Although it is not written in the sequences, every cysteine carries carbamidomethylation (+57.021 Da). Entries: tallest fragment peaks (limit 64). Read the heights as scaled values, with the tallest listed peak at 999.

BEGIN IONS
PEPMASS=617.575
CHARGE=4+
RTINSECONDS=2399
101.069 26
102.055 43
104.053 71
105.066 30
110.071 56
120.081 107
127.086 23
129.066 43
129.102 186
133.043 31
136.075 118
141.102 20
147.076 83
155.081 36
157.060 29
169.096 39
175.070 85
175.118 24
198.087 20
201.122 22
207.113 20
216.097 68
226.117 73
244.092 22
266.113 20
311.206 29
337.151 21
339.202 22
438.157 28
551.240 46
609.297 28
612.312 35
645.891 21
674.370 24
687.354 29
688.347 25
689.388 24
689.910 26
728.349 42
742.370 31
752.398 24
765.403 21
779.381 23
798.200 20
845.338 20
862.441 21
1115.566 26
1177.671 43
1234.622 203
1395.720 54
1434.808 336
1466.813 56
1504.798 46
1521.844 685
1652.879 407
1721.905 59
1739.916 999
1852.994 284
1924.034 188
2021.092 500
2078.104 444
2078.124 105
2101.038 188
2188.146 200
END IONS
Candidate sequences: {"SSSQGPALSMSGSLYRKGTVQRLG": "confident"}
Monoisotopic mass: 2466.2649 Da | Bonds covered: 12 of 23 | From protein: Keratin, type I cytoskeletal 20 (Krt20, Q9D312) | Residues: 14-37 | Protein's organism: Mus musculus | Order not shown by the fragments: S3-Q4, Y15-G24
Fragment matches:
m/z 1177.671: y10+
m/z 645.891: y11++
m/z 689.388: y12++
m/z 1434.808: y13+
m/z 1521.844: y14+
m/z 1652.879: y15+
m/z 1739.916: y16+
m/z 1852.994: y17+
m/z 1924.034: y18+
m/z 2021.092: y19+
m/z 674.370: y19+++
m/z 2078.124: y20+
m/z 175.070: b2+
m/z 728.349: b8+
m/z 1504.798: y14-NH3+
m/z 1721.905: y16-H2O+
m/z 2188.146: y21-H2O+
m/z 157.060: b2-H2O+
m/z 244.092: b3-H2O+
m/z 147.076: a2+
m/z 127.086: int GP-CO
m/z 141.102: int PA-CO
m/z 155.081: int GP
m/z 169.096: int PA
m/z 198.087: int SQ-H2O
m/z 201.122: int LS
m/z 216.097: int SQ
m/z 226.117: int GPA
m/z 339.202: int GPAL
m/z 101.069: imm Q
m/z 104.053: imm M
m/z 136.075: imm Y

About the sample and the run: Source organism: Mus musculus. Take into account that no protease digestion was applied to these peptides. MS instrument: Q Exactive.